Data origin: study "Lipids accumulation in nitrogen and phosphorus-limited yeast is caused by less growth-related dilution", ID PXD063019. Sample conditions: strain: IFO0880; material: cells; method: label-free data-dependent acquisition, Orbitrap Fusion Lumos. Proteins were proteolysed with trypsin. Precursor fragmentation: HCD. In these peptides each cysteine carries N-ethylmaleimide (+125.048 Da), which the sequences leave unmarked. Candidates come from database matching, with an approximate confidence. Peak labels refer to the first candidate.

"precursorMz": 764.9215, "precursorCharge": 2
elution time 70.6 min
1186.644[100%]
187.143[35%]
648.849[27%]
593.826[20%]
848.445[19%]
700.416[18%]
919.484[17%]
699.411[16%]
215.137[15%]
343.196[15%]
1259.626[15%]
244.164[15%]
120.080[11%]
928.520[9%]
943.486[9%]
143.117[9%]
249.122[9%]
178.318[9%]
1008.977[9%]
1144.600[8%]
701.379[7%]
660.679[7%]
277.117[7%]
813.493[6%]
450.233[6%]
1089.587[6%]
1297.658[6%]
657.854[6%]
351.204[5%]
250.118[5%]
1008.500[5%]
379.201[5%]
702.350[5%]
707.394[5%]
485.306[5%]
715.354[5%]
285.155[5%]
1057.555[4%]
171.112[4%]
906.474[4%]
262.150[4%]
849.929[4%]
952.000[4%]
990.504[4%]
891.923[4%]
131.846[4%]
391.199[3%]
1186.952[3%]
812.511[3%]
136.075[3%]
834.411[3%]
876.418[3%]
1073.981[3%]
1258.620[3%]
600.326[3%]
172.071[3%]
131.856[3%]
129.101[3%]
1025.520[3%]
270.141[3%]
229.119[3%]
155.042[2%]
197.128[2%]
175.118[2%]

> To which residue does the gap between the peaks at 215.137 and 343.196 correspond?
With a residue mass of 128.059, glutamine (Q) matches the gap of 128.059.

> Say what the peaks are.
244.164 y2 +PK; 485.306 y4 +LQ; 600.326 y5 +D; 701.379 y6 +T; 848.445 y7 +F; 919.484 y8 +A; 1089.587 y10 +GL; 1186.644 y11 +P; 593.826 y11^2; 657.854 y12^2 +Q; 215.137 b2 +TI; 343.196 b3 +Q; 129.101 y1-H2O; 1297.658 y12-NH3; 648.849 y12-H2O^2; 197.128 b2-H2O; 187.143 a2; 143.117 internal GL-CO; 171.112 internal GL; 229.119 internal DL; 249.122 internal FT; 120.080 imm. F

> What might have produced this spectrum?
TIQPGLAFTDLQPK (0.99)

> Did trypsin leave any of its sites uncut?
None present.

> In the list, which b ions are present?
b2 and b3.

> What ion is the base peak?
What appears at m/z 1186.644 is y11, namely the last 11 residues (PGLAFTDLQPK), charge 1+.